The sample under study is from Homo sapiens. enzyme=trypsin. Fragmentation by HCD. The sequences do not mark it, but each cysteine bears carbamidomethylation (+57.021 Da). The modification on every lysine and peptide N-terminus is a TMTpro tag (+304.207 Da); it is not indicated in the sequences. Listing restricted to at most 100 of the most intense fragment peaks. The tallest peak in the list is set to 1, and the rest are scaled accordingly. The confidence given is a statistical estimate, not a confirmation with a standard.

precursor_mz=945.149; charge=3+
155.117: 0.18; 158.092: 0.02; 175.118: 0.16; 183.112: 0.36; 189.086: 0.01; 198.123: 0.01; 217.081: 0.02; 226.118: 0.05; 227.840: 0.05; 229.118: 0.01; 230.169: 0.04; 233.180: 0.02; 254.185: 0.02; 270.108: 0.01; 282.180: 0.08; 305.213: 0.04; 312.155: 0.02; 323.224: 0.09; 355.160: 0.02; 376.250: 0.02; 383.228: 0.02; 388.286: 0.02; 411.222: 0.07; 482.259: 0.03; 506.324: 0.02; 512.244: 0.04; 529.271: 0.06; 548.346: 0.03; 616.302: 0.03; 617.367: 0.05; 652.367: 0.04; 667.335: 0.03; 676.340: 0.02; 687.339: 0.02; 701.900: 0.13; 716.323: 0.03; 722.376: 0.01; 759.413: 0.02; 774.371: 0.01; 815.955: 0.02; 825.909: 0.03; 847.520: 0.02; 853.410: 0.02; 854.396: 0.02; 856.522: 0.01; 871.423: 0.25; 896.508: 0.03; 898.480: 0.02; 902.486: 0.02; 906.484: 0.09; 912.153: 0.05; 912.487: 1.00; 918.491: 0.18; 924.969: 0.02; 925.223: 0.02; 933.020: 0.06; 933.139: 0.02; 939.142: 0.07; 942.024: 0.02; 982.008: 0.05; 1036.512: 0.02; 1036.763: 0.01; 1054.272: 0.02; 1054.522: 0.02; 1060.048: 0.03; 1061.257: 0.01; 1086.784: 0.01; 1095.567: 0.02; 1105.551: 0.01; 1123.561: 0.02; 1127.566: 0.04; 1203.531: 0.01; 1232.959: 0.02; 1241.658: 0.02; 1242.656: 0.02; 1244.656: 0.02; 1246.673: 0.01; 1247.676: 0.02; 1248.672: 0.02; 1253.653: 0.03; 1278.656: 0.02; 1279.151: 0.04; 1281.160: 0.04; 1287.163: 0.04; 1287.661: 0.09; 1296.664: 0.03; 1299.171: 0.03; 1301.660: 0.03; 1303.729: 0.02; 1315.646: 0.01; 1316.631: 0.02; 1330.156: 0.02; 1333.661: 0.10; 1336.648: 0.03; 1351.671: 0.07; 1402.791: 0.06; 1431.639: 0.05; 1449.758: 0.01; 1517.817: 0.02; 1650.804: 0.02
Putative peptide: SRS(+79.97)GSSQELDVKPSASPQER (confidence 70%); else SRSGS(+79.97)SQELDVKPSASPQER (confidence 15%); else SRSGSS(+79.97)QELDVKPSASPQER (confidence 10%)
The fragments leave the site open.
Protein match: Serine/arginine repetitive matrix protein 2 (SRRM2, Q9UQ35)
Precursor neutral mass: 2832.425 Da
Marked peaks (best match): 158.092: y1-NH3+ | 175.118: y1+ | 198.123: int. PQ-CO | 226.118: int. PQ | 229.118: int. LD | 305.213: whole tag | 355.160: int. PQE | 512.244: y4-NH3+ | 529.271: y4+ | 548.346: b2+ | 616.302: y5+ | 617.367: b3-H3PO4+ | 652.367: y9++ | 667.335: b10-H3PO4++ | 687.339: y6+ | 701.900: y10++ | 716.323: b10++ | 759.413: y11++ | 774.371: y7+ | 815.955: y12++ | 853.410: y8-H2O+ | 854.396: y8-NH3+ | 871.423: y8+ | 912.487: p-H3PO4+++ | 933.020: b12-H3PO4++ | 939.142: p-H2O+++ | 982.008: b12++ | 1060.048: y17++ | 1105.551: b8-H3PO4+ | 1203.531: b8+ | 1281.160: b19-H3PO4++ | 1303.729: y9+ | 1330.156: b19++ | 1333.661: b10-H3PO4+ | 1402.791: y10+ | 1431.639: b10+ | 1517.817: y11+